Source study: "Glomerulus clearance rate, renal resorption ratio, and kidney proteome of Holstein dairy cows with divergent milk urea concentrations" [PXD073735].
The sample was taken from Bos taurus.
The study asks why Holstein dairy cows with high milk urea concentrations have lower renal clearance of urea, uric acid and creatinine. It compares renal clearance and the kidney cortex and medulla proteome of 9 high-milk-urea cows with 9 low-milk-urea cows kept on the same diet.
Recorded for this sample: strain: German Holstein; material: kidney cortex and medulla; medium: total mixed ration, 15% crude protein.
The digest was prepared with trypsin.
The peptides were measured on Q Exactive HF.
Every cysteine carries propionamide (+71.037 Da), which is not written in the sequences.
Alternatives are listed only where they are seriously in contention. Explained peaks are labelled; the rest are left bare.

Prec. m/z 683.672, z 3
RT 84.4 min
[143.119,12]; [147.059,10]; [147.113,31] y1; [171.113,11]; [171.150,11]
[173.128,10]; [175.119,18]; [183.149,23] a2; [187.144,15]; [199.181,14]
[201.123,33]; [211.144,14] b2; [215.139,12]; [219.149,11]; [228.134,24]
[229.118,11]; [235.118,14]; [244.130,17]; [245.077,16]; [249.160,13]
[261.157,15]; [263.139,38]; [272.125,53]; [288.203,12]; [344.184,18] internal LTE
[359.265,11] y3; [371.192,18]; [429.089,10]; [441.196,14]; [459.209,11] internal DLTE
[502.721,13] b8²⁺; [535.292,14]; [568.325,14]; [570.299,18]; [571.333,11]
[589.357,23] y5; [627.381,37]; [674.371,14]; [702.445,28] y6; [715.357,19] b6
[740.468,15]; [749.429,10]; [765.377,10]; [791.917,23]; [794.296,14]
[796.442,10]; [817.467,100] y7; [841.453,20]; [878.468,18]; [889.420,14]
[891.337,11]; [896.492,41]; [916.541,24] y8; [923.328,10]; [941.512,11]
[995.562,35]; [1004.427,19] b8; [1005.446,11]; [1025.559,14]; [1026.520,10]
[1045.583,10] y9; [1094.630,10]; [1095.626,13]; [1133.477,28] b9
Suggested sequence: IPHFGYCDEVDLTELVK
Certainty: 0.99
Modified residues: only the fixed ones; Elemental formula: C93H141N21O29S; Calculated monoisotopic mass: 2047.9925 Da; Protein: Lipoamide acyltransferase component of branched-chain alpha-keto acid dehydrogenase complex, mitochondrial (DBT, P11181); Residues: 273-289; Observed mass: 2047.994 Da